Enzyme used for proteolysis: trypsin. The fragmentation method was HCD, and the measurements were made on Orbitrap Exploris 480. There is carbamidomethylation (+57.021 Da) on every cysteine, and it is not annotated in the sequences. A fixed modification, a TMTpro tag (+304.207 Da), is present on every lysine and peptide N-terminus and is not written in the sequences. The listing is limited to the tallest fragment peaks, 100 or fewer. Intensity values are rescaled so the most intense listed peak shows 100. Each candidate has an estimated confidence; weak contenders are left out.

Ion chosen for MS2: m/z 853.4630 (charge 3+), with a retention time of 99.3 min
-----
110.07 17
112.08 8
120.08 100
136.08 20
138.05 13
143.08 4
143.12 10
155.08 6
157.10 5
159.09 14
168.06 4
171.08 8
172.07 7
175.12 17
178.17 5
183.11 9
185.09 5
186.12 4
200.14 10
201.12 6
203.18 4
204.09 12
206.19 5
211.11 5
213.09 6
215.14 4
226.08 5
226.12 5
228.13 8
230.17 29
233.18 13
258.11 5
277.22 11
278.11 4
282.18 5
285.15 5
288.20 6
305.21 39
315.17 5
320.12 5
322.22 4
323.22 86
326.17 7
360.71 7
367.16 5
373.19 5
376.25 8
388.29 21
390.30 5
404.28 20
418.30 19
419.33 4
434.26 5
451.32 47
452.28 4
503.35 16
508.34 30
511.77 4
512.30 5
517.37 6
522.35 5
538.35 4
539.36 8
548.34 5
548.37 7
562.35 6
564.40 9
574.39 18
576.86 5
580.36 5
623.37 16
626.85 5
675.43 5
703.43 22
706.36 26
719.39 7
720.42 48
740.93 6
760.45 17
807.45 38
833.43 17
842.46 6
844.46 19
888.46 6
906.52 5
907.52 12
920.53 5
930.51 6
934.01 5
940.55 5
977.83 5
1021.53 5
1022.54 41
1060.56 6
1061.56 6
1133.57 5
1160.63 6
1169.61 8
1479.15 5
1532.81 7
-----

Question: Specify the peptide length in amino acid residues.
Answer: 19 amino acid residues.

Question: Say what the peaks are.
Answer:
451.32: y1 +K
508.34: y2 +G
623.37: y3 +D
720.42: y4 +P
360.71: y4++
807.45: y5 +S
920.53: y6 +I
404.28: b1 +V
503.35: b2 +V
574.39: b3 +A
703.43: b4 +E
760.45: b5 +G
907.52: b6 +F
1022.54: b7 +D
1169.61: b8 +F
675.43: a4
258.11: int(AEG)
285.15: int(NGI)
315.17: int(NIS)
320.12: int(GFD)
120.08: F immonium
305.21: whole tag

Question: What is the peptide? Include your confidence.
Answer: VVAEGFDFANGINISPDGK, secure